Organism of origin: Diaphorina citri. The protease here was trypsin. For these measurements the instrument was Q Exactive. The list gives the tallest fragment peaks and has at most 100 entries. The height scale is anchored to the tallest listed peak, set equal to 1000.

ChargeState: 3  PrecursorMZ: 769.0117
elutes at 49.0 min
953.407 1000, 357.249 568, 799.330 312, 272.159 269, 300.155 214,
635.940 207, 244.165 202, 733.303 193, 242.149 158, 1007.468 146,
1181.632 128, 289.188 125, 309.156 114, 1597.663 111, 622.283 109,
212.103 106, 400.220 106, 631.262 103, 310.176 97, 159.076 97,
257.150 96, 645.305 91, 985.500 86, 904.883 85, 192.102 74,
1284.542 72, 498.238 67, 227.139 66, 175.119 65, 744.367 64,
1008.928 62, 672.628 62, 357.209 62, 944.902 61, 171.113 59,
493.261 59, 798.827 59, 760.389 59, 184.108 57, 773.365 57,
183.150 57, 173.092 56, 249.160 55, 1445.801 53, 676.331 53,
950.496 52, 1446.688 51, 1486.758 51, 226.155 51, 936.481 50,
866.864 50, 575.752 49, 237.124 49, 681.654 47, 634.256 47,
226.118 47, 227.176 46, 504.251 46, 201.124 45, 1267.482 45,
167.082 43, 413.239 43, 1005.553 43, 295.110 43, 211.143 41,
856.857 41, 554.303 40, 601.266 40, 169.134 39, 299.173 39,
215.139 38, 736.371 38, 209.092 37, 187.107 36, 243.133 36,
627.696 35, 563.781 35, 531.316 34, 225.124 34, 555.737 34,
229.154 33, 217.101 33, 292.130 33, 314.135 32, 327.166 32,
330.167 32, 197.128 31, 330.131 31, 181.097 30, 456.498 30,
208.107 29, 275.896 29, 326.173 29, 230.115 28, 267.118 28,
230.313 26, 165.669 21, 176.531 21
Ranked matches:
  TGLQPPNPTDQC(mmts)PHQFGMYK, probability 99%
Chemical formula: C100H149N27O30S3
Monoisotopic mass: 2304.0126 Da
Precursor mass error: +0.3 ppm
Intensity explained: 40%
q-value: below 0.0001
Precursor neutral mass: 2304.013 Da
Ion assignments:
- 310.176: y2
- 498.238: y4
- 645.305: y5
- 773.365: y6
- 1007.468: y8
- 1284.542: y10
- 1597.663: y13
- 799.330: y13²⁺
- 904.883: y15²⁺
- 953.407: y16²⁺
- 159.076: b2
- 272.159: b3
- 400.220: b4
- 634.256: y10-NH3²⁺
- 944.902: y16-NH3²⁺
- 1008.928: y17-NH3²⁺
- 244.165: a3
- 299.173: int. GLQ
- 309.156: int. PPN
- 314.135: int. PTD
- 622.283: int. PPNPTD